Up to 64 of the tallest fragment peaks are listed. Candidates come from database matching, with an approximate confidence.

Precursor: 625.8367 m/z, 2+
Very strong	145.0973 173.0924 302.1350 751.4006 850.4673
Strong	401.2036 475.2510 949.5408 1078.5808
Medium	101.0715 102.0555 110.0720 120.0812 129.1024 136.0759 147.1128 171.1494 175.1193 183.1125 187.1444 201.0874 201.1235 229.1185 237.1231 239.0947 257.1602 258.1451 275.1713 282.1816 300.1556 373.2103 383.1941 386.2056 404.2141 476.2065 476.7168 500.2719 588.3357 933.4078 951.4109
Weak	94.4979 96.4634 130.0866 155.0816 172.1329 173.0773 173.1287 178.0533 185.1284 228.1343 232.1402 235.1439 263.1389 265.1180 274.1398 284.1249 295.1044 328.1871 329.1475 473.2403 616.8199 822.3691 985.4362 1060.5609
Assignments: 147.1128 (y1 +K), 275.1713 (y2 +Q), 404.2141 (y3 +E), 475.2510 (y4 +A), 588.3357 (y5 +I), 751.4006 (y6 +Y), 850.4673 (y7 +V), 949.5408 (y8 +V), 1078.5808 (y9 +E), 173.0924 (b2 +TA), 302.1350 (b3 +E), 401.2036 (b4 +V), 500.2719 (b5 +V), 129.1024 (y1-18), 130.0866 (y1-17), 257.1602 (y2-18), 258.1451 (y2-17), 386.2056 (y3-18), 1060.5609 (y9-18), 155.0816 (b2-18), 284.1249 (b3-18), 383.1941 (b4-18), 145.0973 (a2), 274.1398 (a3), 373.2103 (a4), 185.1284 (int IA), 201.0874 (int AE), 201.1235 (int EV-28), 229.1185 (int EV), 235.1439 (int VY-28), 263.1389 (int VY), 300.1556 (int AEV), 328.1871 (int EVV), 329.1475 (int AEQ), 101.0715 (Imm-Q), 102.0555 (Imm-E), 136.0759 (Imm-Y)
Peptide call: TAEVVYIAEQK
Estimated probability: 99%
Next best: none in contention
Molecular formula: C56H91N13O19; Cleavages seen: 9 of 10; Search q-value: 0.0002; Species: Pristionchus pacificus; Observed mass: 1249.659 Da

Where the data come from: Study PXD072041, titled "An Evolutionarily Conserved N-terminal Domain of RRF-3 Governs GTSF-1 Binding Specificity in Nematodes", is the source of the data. Species in the dataset: Caenorhabditis briggsae and Pristionchus pacificus. Gravid adult lysate immunoprecipitation; short SDS-PAGE run, in-gel trypsin digestion, StageTip desalting; nano-LC C18 94 min gradient on Q Exactive Plus, top 10 data-dependent acquisition, label-free quantification with MaxQuant. Sample details: material: whole animals (gravid adults); genotype: wild type; treatment: IgG control (rabbit IgG); time: adult; extract: immunoprecipitation. Cleavage enzyme: trypsin. Acquired on Q Exactive Plus with HCD.